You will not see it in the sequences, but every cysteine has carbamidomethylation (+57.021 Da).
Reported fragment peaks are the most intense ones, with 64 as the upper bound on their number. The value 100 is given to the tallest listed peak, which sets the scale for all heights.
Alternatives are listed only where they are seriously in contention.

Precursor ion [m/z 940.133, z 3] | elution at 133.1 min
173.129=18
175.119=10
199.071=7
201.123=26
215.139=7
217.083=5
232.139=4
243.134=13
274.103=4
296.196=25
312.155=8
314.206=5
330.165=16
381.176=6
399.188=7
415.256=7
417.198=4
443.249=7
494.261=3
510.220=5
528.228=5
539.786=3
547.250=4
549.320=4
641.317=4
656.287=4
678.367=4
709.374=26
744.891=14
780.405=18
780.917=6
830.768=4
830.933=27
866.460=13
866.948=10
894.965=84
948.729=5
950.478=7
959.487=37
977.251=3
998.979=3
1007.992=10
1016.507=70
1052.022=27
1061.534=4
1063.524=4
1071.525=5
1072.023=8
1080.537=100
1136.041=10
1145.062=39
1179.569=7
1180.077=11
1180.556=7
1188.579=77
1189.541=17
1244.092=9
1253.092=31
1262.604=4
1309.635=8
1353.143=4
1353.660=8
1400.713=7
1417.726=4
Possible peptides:
  LSLESEGANEGATAAPELSALEEAFRR (prob. 99%)
Calculated monoisotopic mass: 2817.3781 Da
Matched intensity: 88%
Bonds covered: 19 of 26
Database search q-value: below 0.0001
Species: Mus musculus
Residues whose order the peaks leave open: P16-L18, S19-E22, A24-R26
Matched peaks:
mz,ion
173.129,a_2
175.119,y_1
199.071,int ES-H2O
201.123,b_2
215.139,int LE-CO
217.083,int ES
243.134,int LE
274.103,int SEG
296.196,b_3-H2O
312.155,int SLE-H2O
314.206,b_3
330.165,int SLE
415.256,a_4
417.198,int SLES
443.249,b_4
539.786,y_9^2+
549.320,y_4
641.317,b_6-H2O
678.367,y_5
709.374,y_12^2+
744.891,y_13^2+
780.405,y_14^2+
830.933,y_15^2+
866.460,y_16^2+
894.965,y_17^2+
950.478,y_18-H2O^2+
959.487,y_18^2+
1007.992,y_19-NH3^2+
1016.507,y_19^2+
1052.022,y_20^2+
1061.534,y_9-NH3
1071.525,y_21-H2O^2+
1072.023,y_21-NH3^2+
1080.537,y_21^2+
1136.041,y_22-H2O^2+
1145.062,y_22^2+
1179.569,y_23-H2O^2+
1180.077,y_23-H2O^2+ iso1
1188.579,y_23^2+
1244.092,y_24-H2O^2+
1253.092,y_24^2+
1309.635,y_25^2+
1353.143,y_26^2+
1400.713,y_12-NH3
1417.726,y_12

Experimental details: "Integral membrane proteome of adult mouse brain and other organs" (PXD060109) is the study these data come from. The sample comes from Mus musculus. Recorded for this sample: genotype: wild type; material: forebrain; extract: integral membrane fraction (carbonate-extracted); time: adult. The peptides come from proteins digested with trypsin.